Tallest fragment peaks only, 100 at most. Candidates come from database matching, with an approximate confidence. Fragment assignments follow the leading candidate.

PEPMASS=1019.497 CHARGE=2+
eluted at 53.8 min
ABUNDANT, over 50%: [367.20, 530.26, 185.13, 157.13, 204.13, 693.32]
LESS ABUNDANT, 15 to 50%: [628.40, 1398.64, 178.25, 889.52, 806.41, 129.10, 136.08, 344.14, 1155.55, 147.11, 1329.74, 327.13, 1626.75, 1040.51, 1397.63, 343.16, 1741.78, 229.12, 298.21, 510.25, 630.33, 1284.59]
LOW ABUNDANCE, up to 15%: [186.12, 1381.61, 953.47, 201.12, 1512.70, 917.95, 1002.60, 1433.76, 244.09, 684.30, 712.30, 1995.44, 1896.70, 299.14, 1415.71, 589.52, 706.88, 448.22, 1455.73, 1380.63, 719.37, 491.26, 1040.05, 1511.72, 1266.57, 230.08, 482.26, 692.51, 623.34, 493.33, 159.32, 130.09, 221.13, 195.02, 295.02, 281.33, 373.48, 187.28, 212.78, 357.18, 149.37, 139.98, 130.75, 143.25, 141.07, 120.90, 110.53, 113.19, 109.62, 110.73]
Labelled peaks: 367.20 = y3; 530.26 = y4; 185.13 = b2; 157.13 = a2; 204.13 = y2; 693.32 = y5; 806.41 = y6; 129.10 = y1-H2O; 136.08 = imm(Y); 147.11 = y1; 327.13 = internal YY; 1040.51 = y8; 343.16 = internal IDN; 229.12 = internal ID; 298.21 = b3; 510.25 = b5-NH3; 186.12 = y2-H2O; 953.47 = y7; 201.12 = internal ID-CO; 244.09 = internal NE; 299.14 = internal YY-CO; 1266.57 = y10-H2O; 230.08 = internal DN; 623.34 = b6-NH3; 130.09 = y1-NH3; 357.18 = internal LNE
Possible peptides:
* ALIDNLNEN[+0.9840]SFLYYYGK - confident
Bonds covered: 10 of 16

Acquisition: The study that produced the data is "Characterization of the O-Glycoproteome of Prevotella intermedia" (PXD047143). Sample species: Prevotella intermedia ATCC 25611 = DSM 20706. Recorded for this sample: strain: ATCC 25611. Digestion protease: trypsin. Data acquired on Orbitrap Fusion Lumos.